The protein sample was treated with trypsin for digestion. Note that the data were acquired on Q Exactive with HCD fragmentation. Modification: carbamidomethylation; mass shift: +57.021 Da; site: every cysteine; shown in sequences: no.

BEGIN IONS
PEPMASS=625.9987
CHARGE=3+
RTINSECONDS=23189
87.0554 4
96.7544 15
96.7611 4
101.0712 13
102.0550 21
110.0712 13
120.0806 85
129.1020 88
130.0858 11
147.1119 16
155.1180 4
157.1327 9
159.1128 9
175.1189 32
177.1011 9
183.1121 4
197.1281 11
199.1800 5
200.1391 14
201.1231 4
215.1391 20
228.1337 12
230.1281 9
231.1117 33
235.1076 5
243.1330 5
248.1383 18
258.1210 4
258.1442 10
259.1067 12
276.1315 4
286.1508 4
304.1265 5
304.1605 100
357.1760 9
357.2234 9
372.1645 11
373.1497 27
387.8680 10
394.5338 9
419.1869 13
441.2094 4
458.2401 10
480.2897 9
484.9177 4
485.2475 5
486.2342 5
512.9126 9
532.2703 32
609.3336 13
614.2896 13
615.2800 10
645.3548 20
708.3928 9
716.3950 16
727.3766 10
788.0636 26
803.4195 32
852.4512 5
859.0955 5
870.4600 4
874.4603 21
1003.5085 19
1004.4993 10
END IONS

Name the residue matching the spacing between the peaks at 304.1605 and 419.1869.
Gap: 115.0264 | Match: aspartate (D) | Residue mass: 115.0269

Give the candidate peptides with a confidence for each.
QFNIELKEASAIIDER (confidence 0.99)

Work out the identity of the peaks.
y1: 175.1189
y2: 304.1605
y3: 419.1869
y4: 532.2703
y5: 645.3548
y6: 716.3950
y7: 803.4195
y8: 874.4603
y9: 1003.5085
b2: 276.1315
y2-H2O: 286.1508
b2-H2O: 258.1210
b2-NH3: 259.1067
b3-H2O: 372.1645
b3-NH3: 373.1497
b4-H2O: 485.2475
b4-NH3: 486.2342
b5-H2O: 614.2896
b5-NH3: 615.2800
b6-H2O: 727.3766
a1: 101.0712
a2: 248.1383
internal NI-CO: 200.1391
internal IE-CO: 215.1391
internal NI: 228.1337
internal IE: 243.1330
internal KE: 258.1442
internal NIE: 357.1760
N immonium: 87.0554
E immonium: 102.0550
F immonium: 120.0806

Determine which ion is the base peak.
m/z 304.1605 is due to y2, that is, the last 2 residues (ER), charge 1+.

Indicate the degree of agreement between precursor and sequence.
Referenced to the computed m/z of 625.9985, the error is +0.3 ppm.

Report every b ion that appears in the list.
b2.